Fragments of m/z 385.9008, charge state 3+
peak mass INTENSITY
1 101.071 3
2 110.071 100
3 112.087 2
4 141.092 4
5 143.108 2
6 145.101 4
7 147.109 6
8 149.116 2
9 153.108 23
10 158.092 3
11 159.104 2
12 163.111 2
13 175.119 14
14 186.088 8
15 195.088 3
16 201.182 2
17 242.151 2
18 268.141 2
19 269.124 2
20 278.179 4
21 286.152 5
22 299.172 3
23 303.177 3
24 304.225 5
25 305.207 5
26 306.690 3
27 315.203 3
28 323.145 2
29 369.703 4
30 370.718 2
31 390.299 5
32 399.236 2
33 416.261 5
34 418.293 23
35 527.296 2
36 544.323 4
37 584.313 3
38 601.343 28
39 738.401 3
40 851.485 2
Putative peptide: [iTRAQ8plex]-LHGQLQR (0.99)
Intensity explained: 78%; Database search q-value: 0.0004; Neutral mass: 1154.681 Da
Peak identities: immonium Q = 101.071 | immonium H = 110.071 | immonium R-NH3 = 112.087 | y1-NH3 = 158.092 | y1 = 175.119 | GQ internal = 186.088 | HG internal = 195.088 | QL internal = 242.151 | b2^2+ = 278.179 | y2-NH3 = 286.152 | GQL internal = 299.172 | y2 = 303.177 | b3^2+ = 306.690 | HGQ internal = 323.145 | y6^2+ = 369.703 | b4^2+ = 370.718 | a1 = 390.299 | y3-NH3 = 399.236 | y3 = 416.261 | b1 = 418.293 | y4-NH3 = 527.296 | y4 = 544.323 | y5-NH3 = 584.313 | y5 = 601.343 | y6 = 738.401

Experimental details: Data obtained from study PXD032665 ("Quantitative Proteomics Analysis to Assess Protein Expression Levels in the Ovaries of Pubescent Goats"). The specimen is from Capra hircus. Sample conditions: strain: Anhui white goat; material: ovary; itraq mix: prepubertal and pubertal ovaries. Digested with trypsin. Instrument | Q Exactive HF.